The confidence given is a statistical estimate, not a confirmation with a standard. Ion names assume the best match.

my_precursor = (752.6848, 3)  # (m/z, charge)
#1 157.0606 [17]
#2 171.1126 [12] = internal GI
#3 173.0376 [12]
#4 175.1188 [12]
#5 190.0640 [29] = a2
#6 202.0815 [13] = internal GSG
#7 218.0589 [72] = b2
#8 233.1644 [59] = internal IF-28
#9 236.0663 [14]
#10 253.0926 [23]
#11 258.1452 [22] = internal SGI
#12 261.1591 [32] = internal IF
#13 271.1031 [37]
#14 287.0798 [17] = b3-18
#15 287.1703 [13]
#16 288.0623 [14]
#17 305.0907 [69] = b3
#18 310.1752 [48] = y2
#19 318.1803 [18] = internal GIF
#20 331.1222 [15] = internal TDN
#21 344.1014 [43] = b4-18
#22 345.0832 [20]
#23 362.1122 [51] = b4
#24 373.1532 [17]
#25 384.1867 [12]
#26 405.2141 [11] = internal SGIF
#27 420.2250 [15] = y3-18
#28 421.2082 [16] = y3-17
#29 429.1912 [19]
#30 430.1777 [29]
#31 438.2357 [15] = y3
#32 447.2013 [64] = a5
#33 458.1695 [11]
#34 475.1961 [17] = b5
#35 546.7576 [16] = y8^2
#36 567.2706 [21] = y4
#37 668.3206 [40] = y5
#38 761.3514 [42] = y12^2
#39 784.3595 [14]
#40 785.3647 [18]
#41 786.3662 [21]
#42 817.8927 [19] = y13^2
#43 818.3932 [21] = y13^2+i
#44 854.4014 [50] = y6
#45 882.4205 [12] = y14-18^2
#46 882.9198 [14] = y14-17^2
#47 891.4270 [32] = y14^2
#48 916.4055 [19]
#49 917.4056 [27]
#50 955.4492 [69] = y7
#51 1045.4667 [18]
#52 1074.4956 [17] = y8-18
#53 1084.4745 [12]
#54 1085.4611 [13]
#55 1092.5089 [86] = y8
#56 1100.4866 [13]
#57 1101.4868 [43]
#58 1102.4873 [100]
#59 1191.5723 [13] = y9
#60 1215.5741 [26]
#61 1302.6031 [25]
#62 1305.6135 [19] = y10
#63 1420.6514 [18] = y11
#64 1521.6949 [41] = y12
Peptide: C(+57.02)GSGIFITDNVHTWTEQYK
How sure: 99%
Mods: carbamidomethylation on C1
Calculated monoisotopic mass: 2255.0317 Da
Error: +0.4 ppm
Matched intensity: 66%
Bonds covered: 16 of 18
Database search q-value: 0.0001
Measured neutral mass: 2255.033 Da
Stretches of unproven order: C1-G2, Y18-K19

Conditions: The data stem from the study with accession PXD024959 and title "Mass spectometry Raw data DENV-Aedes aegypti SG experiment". Organisms in this study: Aedes aegypti and Dengue virus. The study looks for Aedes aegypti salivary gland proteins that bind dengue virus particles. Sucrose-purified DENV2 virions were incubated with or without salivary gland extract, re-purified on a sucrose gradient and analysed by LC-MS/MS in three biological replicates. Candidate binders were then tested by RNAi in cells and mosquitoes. The peptides come from proteins digested with trypsin.